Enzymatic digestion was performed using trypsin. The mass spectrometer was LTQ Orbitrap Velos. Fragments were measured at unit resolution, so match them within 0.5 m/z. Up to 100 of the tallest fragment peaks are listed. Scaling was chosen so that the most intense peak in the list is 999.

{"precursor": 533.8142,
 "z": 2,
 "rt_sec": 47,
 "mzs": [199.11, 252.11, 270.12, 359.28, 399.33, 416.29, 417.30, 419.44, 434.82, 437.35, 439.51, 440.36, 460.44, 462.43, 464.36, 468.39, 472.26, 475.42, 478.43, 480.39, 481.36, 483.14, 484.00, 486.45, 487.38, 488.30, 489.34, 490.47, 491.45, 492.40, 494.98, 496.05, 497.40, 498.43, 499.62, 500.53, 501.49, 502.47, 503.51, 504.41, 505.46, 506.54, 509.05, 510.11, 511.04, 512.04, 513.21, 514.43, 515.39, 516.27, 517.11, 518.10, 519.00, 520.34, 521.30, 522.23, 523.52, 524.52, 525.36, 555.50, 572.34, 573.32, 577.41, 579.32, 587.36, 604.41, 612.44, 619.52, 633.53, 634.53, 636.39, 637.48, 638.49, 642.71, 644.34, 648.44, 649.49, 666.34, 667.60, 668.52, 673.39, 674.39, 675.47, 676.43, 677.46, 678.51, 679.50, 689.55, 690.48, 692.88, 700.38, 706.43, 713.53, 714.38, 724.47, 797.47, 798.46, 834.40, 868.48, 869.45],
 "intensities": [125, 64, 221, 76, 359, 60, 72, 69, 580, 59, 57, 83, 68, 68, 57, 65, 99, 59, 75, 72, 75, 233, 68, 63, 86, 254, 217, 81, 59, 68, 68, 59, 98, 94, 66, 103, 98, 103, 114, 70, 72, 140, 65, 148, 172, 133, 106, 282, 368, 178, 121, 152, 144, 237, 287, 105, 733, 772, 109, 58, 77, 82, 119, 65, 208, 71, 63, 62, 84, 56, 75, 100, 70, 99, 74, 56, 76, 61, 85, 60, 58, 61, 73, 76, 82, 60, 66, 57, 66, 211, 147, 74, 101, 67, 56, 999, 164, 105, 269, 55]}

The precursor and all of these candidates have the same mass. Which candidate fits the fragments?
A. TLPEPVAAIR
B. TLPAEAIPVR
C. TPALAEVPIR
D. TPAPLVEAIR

Option: D; peptide: TPAPLVEAIR.

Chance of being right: 99%
Explained peaks:
y7	797.47
p-18^2+	524.52
y8^2+	434.82
y7^2+	399.33
y8	868.48
y4	488.30
b3	270.12
y5	587.36
y7 13C	798.46
y6	700.38
b2	199.11
y3	359.28
b5	480.39
b6	579.32
b3-18	252.11
y8 13C	869.45